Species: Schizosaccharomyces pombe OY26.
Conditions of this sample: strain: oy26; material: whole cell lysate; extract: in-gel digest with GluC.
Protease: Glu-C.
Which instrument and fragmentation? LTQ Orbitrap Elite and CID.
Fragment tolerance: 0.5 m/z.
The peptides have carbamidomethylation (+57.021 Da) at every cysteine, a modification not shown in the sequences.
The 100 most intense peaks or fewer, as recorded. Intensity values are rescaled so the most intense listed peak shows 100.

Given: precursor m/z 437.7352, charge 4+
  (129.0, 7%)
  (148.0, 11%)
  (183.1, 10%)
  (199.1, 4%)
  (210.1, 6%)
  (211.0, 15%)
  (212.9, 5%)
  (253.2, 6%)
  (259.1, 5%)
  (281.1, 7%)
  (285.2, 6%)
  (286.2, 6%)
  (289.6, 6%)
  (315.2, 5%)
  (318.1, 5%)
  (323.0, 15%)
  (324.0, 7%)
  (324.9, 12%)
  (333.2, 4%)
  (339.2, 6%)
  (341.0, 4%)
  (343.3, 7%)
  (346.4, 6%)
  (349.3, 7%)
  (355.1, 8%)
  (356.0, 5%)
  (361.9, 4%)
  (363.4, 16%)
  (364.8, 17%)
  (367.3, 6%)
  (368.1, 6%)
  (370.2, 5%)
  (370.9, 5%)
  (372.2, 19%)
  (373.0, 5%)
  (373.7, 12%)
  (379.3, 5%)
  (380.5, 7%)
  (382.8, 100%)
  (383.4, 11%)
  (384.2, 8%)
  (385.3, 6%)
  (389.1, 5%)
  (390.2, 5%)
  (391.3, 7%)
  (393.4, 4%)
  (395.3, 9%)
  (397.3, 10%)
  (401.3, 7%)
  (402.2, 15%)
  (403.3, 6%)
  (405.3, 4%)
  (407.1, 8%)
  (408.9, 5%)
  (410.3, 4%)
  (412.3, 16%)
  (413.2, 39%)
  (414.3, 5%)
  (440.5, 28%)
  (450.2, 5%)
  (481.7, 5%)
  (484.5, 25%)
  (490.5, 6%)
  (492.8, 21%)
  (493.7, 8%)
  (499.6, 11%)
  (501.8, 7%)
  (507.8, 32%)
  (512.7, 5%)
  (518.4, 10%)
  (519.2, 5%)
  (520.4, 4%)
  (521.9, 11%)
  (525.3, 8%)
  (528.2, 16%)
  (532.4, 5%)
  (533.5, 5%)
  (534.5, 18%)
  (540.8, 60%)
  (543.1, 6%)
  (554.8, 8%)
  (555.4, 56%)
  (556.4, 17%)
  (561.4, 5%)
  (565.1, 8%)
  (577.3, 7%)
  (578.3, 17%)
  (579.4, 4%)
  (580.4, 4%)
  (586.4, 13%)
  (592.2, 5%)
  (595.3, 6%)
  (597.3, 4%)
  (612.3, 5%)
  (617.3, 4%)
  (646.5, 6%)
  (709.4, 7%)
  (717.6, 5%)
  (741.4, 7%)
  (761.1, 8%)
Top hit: KVSDIRLGDGEKKSSE
Certainty: 99%
Alternatives: n/a
Elemental formula: C72H126N22O28
Explained intensity: 34%
Bonds covered: 7 of 15
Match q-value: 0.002
Protein match: Probable RNA-binding protein sce3 (sce3, O14369)
Species: Schizosaccharomyces pombe
Neutral mass: 1746.912 Da
Residues the ladder does not order: D4-D9, G10-E11, K13-S15
Fragment annotation: y7 2+ = 382.8 | y15 3+ = 540.8 | b4-NH3 = 413.2 | y14 3+ = 507.8 | y8 2+ or y12 3+ = 440.5 | b9 2+ = 492.8 | y5 = 578.3 | b4-H2O = 412.3 | y1 = 148.0 | y10 2+ or b5-H2O = 525.3 | y14 2+ = 761.1 | y4 = 450.2 | b4-NH3 isotope = 414.3 | b3 = 315.2 | y5 isotope = 579.4